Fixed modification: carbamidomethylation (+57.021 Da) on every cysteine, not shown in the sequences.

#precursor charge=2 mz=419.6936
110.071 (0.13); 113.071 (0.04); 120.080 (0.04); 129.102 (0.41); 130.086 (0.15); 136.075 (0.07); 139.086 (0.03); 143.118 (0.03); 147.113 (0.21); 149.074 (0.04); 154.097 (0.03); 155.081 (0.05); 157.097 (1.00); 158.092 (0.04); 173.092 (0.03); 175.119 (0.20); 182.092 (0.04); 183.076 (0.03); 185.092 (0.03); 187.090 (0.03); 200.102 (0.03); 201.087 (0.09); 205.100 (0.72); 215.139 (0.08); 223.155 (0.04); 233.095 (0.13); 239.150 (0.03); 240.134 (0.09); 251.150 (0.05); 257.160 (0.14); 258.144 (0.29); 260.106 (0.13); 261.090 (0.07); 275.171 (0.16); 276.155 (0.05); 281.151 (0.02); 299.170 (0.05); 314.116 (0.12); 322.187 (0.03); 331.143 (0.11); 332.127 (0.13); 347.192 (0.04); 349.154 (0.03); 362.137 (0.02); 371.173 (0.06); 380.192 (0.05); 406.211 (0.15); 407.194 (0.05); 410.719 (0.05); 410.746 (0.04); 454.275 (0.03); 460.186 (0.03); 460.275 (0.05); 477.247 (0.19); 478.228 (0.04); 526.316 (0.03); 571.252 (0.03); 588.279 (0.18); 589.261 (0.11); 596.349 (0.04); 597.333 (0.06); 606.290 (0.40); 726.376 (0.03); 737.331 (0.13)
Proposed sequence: TMQ[Deamidated]AMQK
Conf.: almost certain, 99%
PTMs: deamidation on Q3
Formula: C33H59N9O12S2
Calculated mass: 837.3725 Da
Mass error: +0.2 ppm
Intensity explained: 50%
Source protein: Alpha-actinin-2 (ACTN2, P35609)
Taxon: Homo sapiens
Neutral mass: 837.373 Da
Stretches of unproven order: none
Assigned peaks:
110.071 (0.13) = ?; 113.071 (0.04) = ?; 120.080 (0.04) = ?; 129.102 (0.41) = y1-H2O; 130.086 (0.15) = y1-NH3; 136.075 (0.07) = ?; 139.086 (0.03) = ?; 143.118 (0.03) = ?; 147.113 (0.21) = y1; 149.074 (0.04) = ?; 154.097 (0.03) = ?; 155.081 (0.05) = ?; 157.097 (1.00) = ?; 158.092 (0.04) = ?; 173.092 (0.03) = ?; 175.119 (0.20) = ?; 182.092 (0.04) = ?; 183.076 (0.03) = ?; 185.092 (0.03) = ?; 187.090 (0.03) = ?; 200.102 (0.03) = ?; 201.087 (0.09) = ?; 205.100 (0.72) = a2; 215.139 (0.08) = ?; 223.155 (0.04) = ?; 233.095 (0.13) = b2; 239.150 (0.03) = ?; 240.134 (0.09) = ?; 251.150 (0.05) = ?; 257.160 (0.14) = y2-H2O; 258.144 (0.29) = y2-NH3; 260.106 (0.13) = ?; 261.090 (0.07) = ?; 275.171 (0.16) = y2; 276.155 (0.05) = ?; 281.151 (0.02) = ?; 299.170 (0.05) = ?; 314.116 (0.12) = ?; 322.187 (0.03) = ?; 331.143 (0.11) = internal AMQ; 332.127 (0.13) = internal MQ[Deamidated]A; 347.192 (0.04) = ?; 349.154 (0.03) = ?; 362.137 (0.02) = b3; 371.173 (0.06) = ?; 380.192 (0.05) = ?; 406.211 (0.15) = y3; 407.194 (0.05) = ?; 410.719 (0.05) = ?; 410.746 (0.04) = ?; 454.275 (0.03) = ?; 460.186 (0.03) = internal Q[Deamidated]AMQ; 460.275 (0.05) = ?; 477.247 (0.19) = y4; 478.228 (0.04) = ?; 526.316 (0.03) = ?; 571.252 (0.03) = ?; 588.279 (0.18) = ?; 589.261 (0.11) = y5-NH3; 596.349 (0.04) = ?; 597.333 (0.06) = ?; 606.290 (0.40) = y5; 726.376 (0.03) = ?; 737.331 (0.13) = y6

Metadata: The sample comes from Homo sapiens. Sample details: clinical group: histologically normal; time: adult; material: heart; extract: SDS-PAGE gel protein fractionation; method: gel fractionation, LTQ Orbitrap Elite; fraction: 08. Proteolysis was carried out with trypsin. Fragmented using HCD.